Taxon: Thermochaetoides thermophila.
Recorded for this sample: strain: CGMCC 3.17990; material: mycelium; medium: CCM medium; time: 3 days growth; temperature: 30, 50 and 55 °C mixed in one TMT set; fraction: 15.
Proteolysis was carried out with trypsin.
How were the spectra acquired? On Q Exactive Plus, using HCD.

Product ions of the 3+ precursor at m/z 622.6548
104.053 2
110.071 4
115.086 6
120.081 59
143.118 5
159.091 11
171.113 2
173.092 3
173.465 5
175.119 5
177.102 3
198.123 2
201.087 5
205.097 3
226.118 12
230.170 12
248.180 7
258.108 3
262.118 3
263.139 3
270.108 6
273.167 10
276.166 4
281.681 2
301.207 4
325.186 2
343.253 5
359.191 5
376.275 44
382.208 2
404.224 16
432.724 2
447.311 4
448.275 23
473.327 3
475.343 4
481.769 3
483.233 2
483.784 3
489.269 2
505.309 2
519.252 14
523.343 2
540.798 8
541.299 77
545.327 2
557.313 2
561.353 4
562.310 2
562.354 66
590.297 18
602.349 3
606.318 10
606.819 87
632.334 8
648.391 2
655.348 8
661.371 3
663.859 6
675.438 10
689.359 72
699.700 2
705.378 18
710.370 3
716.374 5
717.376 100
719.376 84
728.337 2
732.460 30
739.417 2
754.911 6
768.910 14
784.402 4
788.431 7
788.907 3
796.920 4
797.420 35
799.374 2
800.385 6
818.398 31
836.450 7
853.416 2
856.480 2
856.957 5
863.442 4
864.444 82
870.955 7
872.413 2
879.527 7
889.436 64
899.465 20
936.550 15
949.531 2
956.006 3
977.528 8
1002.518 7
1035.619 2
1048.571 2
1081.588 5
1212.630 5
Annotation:
175.119	y(1) +R
276.166	y(2) +T
404.224	y(3) +Q
519.252	y(4) +D
632.334	y(5) +L
689.359	y(6) +G
818.398	y(7) +E
889.436	y(8) +A
1002.518	y(9) +I
301.207	b(1) +[TMT6plex]-A
448.275	b(2) +F
545.327	b(3) +P
602.349	b(4) +G
717.376	b(5) +D
864.444	b(6) +F
977.528	b(7) +I
1048.571	b(8) +A
800.385	y(7)-H2O
872.413	y(8)-NH3
836.450	a(6)
949.531	a(7)
258.108	int. AEG
270.108	int. PGD
120.081	Imm-F
230.170	tag ion
Candidate: [TMT6plex]-AFPGDFIAEGLDQTR
Est. probability: 99%
Molecular formula: C81[13C]4H129N20[15N]O26 | Calculated mass: 1864.9522 Da | Organism: Chaetomium thermophilum | Observed mass: 1864.943 Da